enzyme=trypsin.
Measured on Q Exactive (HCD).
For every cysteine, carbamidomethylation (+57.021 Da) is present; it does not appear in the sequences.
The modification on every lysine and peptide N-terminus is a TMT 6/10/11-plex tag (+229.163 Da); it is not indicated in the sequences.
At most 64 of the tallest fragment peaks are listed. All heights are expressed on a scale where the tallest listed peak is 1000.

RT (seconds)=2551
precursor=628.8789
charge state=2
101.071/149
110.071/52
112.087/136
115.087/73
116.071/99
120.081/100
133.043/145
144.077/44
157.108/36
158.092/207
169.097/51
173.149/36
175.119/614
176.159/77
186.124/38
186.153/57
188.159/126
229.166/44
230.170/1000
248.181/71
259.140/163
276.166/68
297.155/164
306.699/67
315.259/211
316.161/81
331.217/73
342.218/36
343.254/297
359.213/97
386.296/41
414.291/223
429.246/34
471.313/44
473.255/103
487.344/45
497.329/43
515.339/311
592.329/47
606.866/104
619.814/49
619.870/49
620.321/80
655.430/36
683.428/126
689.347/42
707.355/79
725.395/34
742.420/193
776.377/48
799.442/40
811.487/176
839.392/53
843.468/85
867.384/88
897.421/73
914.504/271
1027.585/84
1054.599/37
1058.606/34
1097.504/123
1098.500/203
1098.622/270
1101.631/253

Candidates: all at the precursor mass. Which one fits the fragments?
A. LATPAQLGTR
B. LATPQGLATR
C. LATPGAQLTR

A fits best. Count the b and y ions that match: 10 for A, 8 for B and 8 for C.

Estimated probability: 0.99
Ions assigned:
cleaved tag: 230.170
y1+: 175.119
b3+: 515.339
b1+: 343.254
y9+: 914.504
b2+: 414.291
a1+: 315.259
y1-NH3+: 158.092
y7+: 742.420
b6+: 811.487
internal PAQ: 297.155
y2-NH3+: 259.140
imm Q: 101.071
imm R-NH3: 112.087
b5+: 683.428
y8+: 843.468
y3-NH3+: 316.161
y2+: 276.166
internal PA: 169.097
precursor-H2O++: 619.870
a3+: 487.344
b3-H2O+: 497.329
a2+: 386.296
y1-H2O+: 157.108
a5+: 655.430
y4-NH3+: 429.246
y7-NH3+: 725.395
Likely interfering peptide: ENFSCLTR, charge 2, m/z 628.32; its peaks: b2+ 473.255, b3+ 620.321, b4+ 707.355, b5+ 867.384, y7+ 897.421